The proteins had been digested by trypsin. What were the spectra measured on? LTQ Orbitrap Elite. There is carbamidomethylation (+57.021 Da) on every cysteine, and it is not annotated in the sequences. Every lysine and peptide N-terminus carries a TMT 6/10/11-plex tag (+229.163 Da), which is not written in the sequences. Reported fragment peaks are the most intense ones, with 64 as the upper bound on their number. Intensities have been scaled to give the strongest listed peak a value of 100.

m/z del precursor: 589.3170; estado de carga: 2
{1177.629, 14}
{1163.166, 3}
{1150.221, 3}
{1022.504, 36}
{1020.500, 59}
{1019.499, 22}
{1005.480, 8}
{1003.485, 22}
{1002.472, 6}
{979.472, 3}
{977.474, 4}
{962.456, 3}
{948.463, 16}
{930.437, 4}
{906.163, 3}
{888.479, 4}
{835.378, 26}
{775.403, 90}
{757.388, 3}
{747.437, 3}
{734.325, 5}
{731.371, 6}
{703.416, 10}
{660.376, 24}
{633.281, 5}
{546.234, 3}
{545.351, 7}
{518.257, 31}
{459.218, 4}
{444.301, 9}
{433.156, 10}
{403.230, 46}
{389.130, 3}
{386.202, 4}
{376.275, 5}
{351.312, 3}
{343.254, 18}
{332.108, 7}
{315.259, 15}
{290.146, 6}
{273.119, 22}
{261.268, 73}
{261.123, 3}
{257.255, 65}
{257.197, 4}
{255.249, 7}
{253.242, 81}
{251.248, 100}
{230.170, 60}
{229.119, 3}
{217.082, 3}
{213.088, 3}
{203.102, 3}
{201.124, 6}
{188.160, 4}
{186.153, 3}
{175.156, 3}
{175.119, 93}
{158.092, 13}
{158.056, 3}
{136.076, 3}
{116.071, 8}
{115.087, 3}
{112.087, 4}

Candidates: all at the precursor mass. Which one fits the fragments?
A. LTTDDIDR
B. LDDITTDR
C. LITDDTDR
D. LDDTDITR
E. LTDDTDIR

A
Matching b and y ions: 13 for A, 5 for B, 5 for C, 3 for D and 7 for E.

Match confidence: 99%
Ions assigned:
175.119 → y1+
290.146 → y2+
403.230 → y3+
518.257 → y4+
633.281 → y5+
734.325 → y6+
835.378 → y7+
343.254 → b1+
444.301 → b2+
545.351 → b3+
660.376 → b4+
775.403 → b5+
888.479 → b6+
158.092 → y1-NH3+
273.119 → y2-NH3+
386.202 → y3-NH3+
757.388 → b5-H2O+
315.259 → a1+
1177.629 → parent+
332.108 → int TDD
433.156 → int TTDD
112.087 → Imm-R-NH3
230.170 → whole tag